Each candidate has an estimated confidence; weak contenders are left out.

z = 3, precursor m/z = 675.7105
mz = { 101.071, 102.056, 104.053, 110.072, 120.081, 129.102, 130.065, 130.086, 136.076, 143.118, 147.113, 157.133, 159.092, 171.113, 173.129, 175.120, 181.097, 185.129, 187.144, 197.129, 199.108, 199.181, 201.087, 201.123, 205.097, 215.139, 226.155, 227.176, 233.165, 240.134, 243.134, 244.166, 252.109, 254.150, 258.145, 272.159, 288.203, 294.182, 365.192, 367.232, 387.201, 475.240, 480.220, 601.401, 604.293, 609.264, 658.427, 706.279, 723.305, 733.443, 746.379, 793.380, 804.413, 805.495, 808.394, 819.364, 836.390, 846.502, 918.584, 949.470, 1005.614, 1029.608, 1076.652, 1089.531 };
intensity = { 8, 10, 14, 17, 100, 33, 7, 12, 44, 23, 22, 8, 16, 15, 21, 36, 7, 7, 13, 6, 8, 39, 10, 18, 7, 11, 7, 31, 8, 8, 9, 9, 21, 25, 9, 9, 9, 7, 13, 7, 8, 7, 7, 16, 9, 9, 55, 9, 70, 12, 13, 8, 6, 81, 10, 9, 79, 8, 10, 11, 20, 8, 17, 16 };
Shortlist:
* NHLDENILASIFGSLLLR: 99%
Chemical formula: C91H149N25O27
Backbone bonds with an ion: 14 of 17
Source protein: Type II inositol 1,4,5-trisphosphate 5-phosphatase (INPP5B, P32019)
Location: 948-965
Measured neutral mass: 2024.110 Da
Fragment assignments: 175.12 y1 +R, 288.20 y2 +L, 601.40 y5 +SLL, 658.43 y6 +G, 805.50 y7 +F, 918.58 y8 +I, 1005.61 y9 +S, 1076.65 y10 +A, 252.11 b2 +NH, 365.19 b3 +L, 480.22 b4 +D, 609.26 b5 +E, 723.31 b6 +N, 836.39 b7 +I, 949.47 b8 +L, 475.24 b8^2+, 706.28 b6-NH3, 819.36 b7-NH3, 1089.53 b10-H2O, 804.41 b15-NH3^2+, 808.39 a7, 157.13 LA-CO internal, 173.13 SI-CO internal, 185.13 LA internal, 199.18 IL-CO internal, 201.12 SI internal, 205.10 FG internal, 227.18 IL internal, 240.13 GSL-H2O internal, 254.15 LAS-H2O internal, 258.15 GSL internal, 272.16 LAS internal, 102.06 imm E, 110.07 imm H, 120.08 imm F

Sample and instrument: Source species: Homo sapiens. Sample details: material: ejaculated spermatozoa. Digestion enzyme: trypsin. Fragmentation: HCD.